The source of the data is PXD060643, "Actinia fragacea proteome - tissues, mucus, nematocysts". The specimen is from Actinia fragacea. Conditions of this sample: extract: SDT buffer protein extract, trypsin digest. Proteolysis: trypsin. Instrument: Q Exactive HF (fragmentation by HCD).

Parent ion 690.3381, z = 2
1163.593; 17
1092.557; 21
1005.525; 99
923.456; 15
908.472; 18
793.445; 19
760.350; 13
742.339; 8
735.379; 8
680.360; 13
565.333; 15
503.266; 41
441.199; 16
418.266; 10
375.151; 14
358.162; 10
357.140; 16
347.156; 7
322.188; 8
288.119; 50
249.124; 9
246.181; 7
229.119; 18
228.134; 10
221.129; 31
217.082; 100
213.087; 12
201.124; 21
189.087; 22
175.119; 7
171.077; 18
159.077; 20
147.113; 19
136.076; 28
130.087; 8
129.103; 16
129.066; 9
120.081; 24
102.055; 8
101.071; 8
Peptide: TDASPDLDFTAVK (confidence 0.99)
Mods: none
Explained intensity: 81%
Cleavages seen: 10 of 12
Protein match: Lipoxygenase homology domain-containing protein 1-like (LOC116308302, A0A6P8J4E4)
Location: 1404-1416
Observed mass: 1378.662 Da
Stretches of unproven order: T1-D2, T10-A11
Annotated peaks: 120.081: F immonium | 129.103: y1-H2O | 130.087: y1-NH3 | 147.113: y1 | 159.077: int. AS | 189.087: a2 | 201.124: int. DL-CO | 213.087: int. PD | 217.082: b2 | 221.129: int. FT-CO | 229.119: int. DL | 246.181: y2 | 249.124: int. FT | 288.119: b3 | 347.156: a4 | 357.140: b4-H2O | 375.151: b4 | 418.266: y4 | 441.199: int. PDLD | 503.266: y9(2+) | 565.333: y5 | 680.360: y6 | 793.445: y7 | 908.472: y8 | 1005.525: y9 | 1092.557: y10 | 1163.593: y11